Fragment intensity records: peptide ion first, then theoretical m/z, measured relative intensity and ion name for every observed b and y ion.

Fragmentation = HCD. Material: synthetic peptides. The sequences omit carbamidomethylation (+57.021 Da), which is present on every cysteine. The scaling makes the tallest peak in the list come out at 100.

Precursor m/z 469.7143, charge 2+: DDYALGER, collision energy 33
175.119 / 38% = y1
231.061 / 26% = b2
304.162 / 3% = y2
361.183 / 59% = y3
394.124 / 23% = b3
465.162 / 5% = b4
474.267 / 89% = y4
545.304 / 100% = y5
708.367 / 43% = y6
823.394 / 3% = y7

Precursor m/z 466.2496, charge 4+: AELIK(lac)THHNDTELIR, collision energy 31
144.605 / 1% = y2^2
175.119 / 31% = y1
201.087 / 72% = b2
201.147 / 4% = y3^2
265.668 / 1% = y4^2
288.203 / 26% = y2
289.164 / 1% = b7^3
314.171 / 10% = b3
316.192 / 1% = y5^2
401.287 / 45% = y3
411.207 / 1% = b10^3
412.542 / 1% = y10^3
427.255 / 2% = b4
433.243 / 1% = b7^2
479.248 / 11% = y11^3
499.257 / 21% = y8^2
516.943 / 21% = y12^3
530.330 / 28% = y4
554.637 / 24% = y13^3
558.793 / 5% = b9^2
567.786 / 25% = y9^2
597.651 / 1% = y14^3
616.307 / 4% = b10^2
618.310 / 32% = y10^2
627.371 / 1% = b5
631.377 / 21% = y5
666.831 / 2% = b11^2
718.368 / 100% = y11^2
731.352 / 1% = b12^2
746.404 / 8% = y6
774.910 / 35% = y12^2
787.894 / 1% = b13^2
831.452 / 1% = y13^2
844.436 / 1% = b14^2
860.447 / 15% = y7
865.478 / 1% = b7
997.506 / 14% = y8
1116.580 / 1% = b9
1134.565 / 2% = y9
1235.613 / 2% = y10

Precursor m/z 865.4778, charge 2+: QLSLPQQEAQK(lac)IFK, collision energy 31
147.113 / 30% = y1
242.150 / 54% = b2
294.181 / 30% = y2
329.182 / 32% = b3
407.265 / 14% = y3
442.266 / 8% = b4
532.293 / 1% = y8^2
539.319 / 4% = b5
607.381 / 7% = y4
644.848 / 34% = y10^2
701.390 / 3% = y11^2
735.440 / 4% = y5
806.477 / 10% = y6
935.520 / 24% = y7
995.516 / 17% = b9
1063.578 / 10% = y8
1191.637 / 7% = y9
1288.690 / 100% = y10
1401.774 / 6% = y11
1488.806 / 6% = y12

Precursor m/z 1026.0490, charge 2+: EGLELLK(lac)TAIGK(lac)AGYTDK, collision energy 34
147.113 / 10% = y1
187.071 / 21% = b2
262.140 / 13% = y2
300.155 / 36% = b3
363.187 / 28% = y3
429.198 / 30% = b4
514.287 / 15% = b9^2
526.251 / 16% = y4
542.282 / 23% = b5
583.272 / 55% = y5
654.309 / 61% = y6
655.366 / 11% = b6
854.425 / 18% = y7
911.447 / 100% = y8
956.530 / 3% = b8
1024.531 / 47% = y9
1027.567 / 2% = b9
1095.568 / 49% = y10
1196.616 / 84% = y11
1396.732 / 60% = y12
1509.816 / 23% = y13
1622.900 / 8% = y14

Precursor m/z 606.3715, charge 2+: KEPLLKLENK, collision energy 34
147.113 / 32% = y1
258.145 / 80% = b2
261.156 / 10% = y2
355.198 / 100% = b3
390.198 / 38% = y3
468.282 / 22% = b4
503.282 / 44% = y4
581.366 / 6% = b5

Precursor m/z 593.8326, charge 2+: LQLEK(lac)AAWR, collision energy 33
175.119 / 13% = y1
242.150 / 37% = b2
352.198 / 2% = y5^2
355.234 / 3% = b3
361.198 / 7% = y2
416.719 / 1% = y6^2
432.235 / 11% = y3
473.261 / 2% = y7^2
484.277 / 1% = b4
503.272 / 18% = y4
684.393 / 1% = b5
703.389 / 29% = y5
832.431 / 40% = y6
945.515 / 100% = y7
1073.574 / 4% = y8

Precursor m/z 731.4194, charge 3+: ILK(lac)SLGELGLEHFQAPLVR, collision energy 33
175.119 / 26% = y1
227.175 / 22% = b2
274.187 / 4% = y2
314.207 / 20% = b5^2
387.271 / 2% = y3
427.292 / 37% = b3
484.277 / 21% = y8^2
484.324 / 42% = y4
514.324 / 6% = b4
548.799 / 4% = y9^2
555.361 / 33% = y5
605.341 / 7% = y10^2
633.851 / 29% = y11^2
681.885 / 2% = b12^2
683.420 / 41% = y6
684.429 / 14% = b6
690.393 / 30% = y12^2
754.915 / 10% = y13^2
755.419 / 8% = b13^2
783.425 / 81% = y14^2
830.488 / 61% = y7
839.967 / 44% = y15^2
883.483 / 100% = y16^2
903.493 / 5% = b16^2
967.547 / 63% = y8
983.541 / 49% = y17^2
1040.083 / 4% = y18^2
1096.590 / 45% = y9
1209.674 / 13% = y10
1266.695 / 55% = y11
1379.779 / 15% = y12
1508.822 / 5% = y13
1509.831 / 4% = b13
1565.844 / 12% = y14
1678.927 / 3% = y15

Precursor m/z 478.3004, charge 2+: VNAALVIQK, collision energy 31
147.113 / 100% = y1
214.119 / 79% = b2
244.166 / 43% = y4^2
275.171 / 37% = y2
285.156 / 27% = b3
356.193 / 5% = b4
388.255 / 48% = y3
428.766 / 4% = y8^2
469.277 / 14% = b5
487.324 / 38% = y4
568.345 / 1% = b6
600.408 / 52% = y5
671.445 / 39% = y6
681.429 / 1% = b7
742.482 / 58% = y7
856.525 / 20% = y8

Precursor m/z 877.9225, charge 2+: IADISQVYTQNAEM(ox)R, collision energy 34
175.119 / 20% = y1
185.128 / 20% = b2
300.155 / 100% = b3
322.154 / 11% = y2
413.239 / 5% = b4
451.197 / 6% = y3
500.271 / 3% = b5
522.234 / 5% = y4
628.330 / 8% = b6
636.277 / 12% = y5
727.398 / 4% = b7
764.336 / 11% = y6
865.383 / 23% = y7
1028.447 / 59% = y8
1127.515 / 26% = y9
1255.574 / 8% = y10
1304.648 / 7% = b12
1342.606 / 23% = y11